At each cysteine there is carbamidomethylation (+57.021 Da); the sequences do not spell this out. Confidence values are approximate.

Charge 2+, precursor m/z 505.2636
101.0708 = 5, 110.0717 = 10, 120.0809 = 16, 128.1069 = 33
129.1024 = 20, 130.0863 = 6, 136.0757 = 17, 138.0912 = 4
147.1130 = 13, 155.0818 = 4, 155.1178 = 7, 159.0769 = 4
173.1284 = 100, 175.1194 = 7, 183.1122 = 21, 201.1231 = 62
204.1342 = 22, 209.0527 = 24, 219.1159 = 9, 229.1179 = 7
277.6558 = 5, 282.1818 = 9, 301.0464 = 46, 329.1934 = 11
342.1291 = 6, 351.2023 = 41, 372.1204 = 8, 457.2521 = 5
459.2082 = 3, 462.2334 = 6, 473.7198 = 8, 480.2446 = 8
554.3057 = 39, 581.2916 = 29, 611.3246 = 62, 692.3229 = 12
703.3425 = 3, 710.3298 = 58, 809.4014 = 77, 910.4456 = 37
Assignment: VTVETEFGK (confidence 99%)
PTMs: none
Molecular formula: C45H72N10O16
Explained intensity: 63%
Cleavages seen: 8 of 8
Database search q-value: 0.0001
Protein match: Slow myosin heavy chain 2 (smyhc2, B6IDE1)
Protein positions: 59-67
Species: Danio rerio
Observed mass: 1008.513 Da
Residues the ladder does not order: none
Ions assigned:
y1	147.1130
y2	204.1342
y3	351.2023
y4	480.2446
y5	581.2916
y6	710.3298
y7	809.4014
y8	910.4456
b2	201.1231
y1-H2O	129.1024
y1-NH3	130.0863
y4-H2O	462.2334
y6-H2O	692.3229
b2-H2O	183.1122
b3-H2O	282.1818
a2	173.1284
internal VE	229.1179
internal VETE	459.2082
imm. F	120.0809

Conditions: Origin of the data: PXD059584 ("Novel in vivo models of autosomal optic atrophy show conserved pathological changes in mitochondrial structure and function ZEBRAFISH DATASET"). The sample was sourced from Danio rerio. Enzymatic digestion was performed using trypsin. What were the spectra measured on? Q Exactive. The software merged each recognised isotope cluster into one peak at charge 1.